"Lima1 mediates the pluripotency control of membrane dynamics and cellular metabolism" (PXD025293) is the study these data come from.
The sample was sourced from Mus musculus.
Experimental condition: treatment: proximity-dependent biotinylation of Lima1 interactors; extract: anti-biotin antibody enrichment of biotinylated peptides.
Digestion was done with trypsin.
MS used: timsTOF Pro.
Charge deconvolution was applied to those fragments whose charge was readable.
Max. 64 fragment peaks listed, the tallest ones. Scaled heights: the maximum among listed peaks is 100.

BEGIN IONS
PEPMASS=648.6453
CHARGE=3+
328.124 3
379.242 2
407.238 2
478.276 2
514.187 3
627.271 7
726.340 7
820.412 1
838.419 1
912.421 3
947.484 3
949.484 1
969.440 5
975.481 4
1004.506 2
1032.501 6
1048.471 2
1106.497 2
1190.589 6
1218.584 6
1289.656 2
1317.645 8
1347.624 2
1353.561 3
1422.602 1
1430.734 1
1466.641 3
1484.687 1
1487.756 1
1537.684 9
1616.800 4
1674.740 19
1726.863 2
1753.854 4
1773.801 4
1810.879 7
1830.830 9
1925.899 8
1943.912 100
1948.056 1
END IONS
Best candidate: LGVHALSC[+57.0215]HGWVLGEHGD
Confidence: 0.99
PTMs: carbamidomethylation on C8
Formula: C85H126N26O25S
Calculated monoisotopic mass: 1942.9108 Da
Error: +1.7 ppm
Share of listed intensity explained: 93%
Backbone bonds with an ion: 16 of 17
Organism: Mus musculus
Stretches of unproven order: S7-C8
Annotation: 1943.912 = parent, 1674.740 = y15, 1830.830 = y17, 1537.684 = y14, 1317.645 = b12, 627.271 = y6, 1810.879 = b17, 726.340 = y7, 1190.589 = a11, 1032.501 = b10, 1218.584 = b11, 969.440 = y9, 975.481 = b9, 1753.854 = b16, 1616.800 = b15, 1773.801 = y16, 947.484 = a9, 1466.641 = y13, 912.421 = y8, 514.187 = y5, 328.124 = y3, 1353.561 = y12, 478.276 = b5, 1289.656 = a12, 407.238 = b4, 379.242 = a4, 1106.497 = y10, 1004.506 = a10, 820.412 = b8-18, 838.419 = b8, 1487.756 = b14, 1430.734 = b13